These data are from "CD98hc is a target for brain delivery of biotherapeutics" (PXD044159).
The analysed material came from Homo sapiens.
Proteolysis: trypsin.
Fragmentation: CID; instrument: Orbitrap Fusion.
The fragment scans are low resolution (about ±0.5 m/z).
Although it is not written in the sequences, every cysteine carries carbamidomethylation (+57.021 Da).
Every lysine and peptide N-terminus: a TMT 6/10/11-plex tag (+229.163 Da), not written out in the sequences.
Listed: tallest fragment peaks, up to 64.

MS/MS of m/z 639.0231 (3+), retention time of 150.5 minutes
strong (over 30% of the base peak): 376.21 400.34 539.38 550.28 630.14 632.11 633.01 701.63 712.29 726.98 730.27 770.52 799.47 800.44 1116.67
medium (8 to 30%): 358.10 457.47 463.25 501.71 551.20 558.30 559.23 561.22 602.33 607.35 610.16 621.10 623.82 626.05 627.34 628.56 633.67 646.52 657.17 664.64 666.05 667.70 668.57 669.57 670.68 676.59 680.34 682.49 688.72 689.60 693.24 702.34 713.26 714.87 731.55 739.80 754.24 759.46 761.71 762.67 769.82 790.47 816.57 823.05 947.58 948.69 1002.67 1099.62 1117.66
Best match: MVVSIGWNPYYK, probability 99%
Elemental formula: C86[13C]8H141N17[15N]2O21S; Error: -0.2 ppm; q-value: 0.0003
Annotated peaks: 376.21: y1, 457.47: y5 2+, 539.38: y2, 550.28: y6 2+, 607.35: b9 2+, 633.01: parent-H2O 3+, 646.52: b4, 702.34: y3, 731.55: a5, 759.46: b5, 770.52: b11 2+, 799.47: y4, 800.44: y4 isotope, 816.57: b6, 1002.67: b7, 1099.62: y6, 1116.67: b8, 1117.66: b8 isotope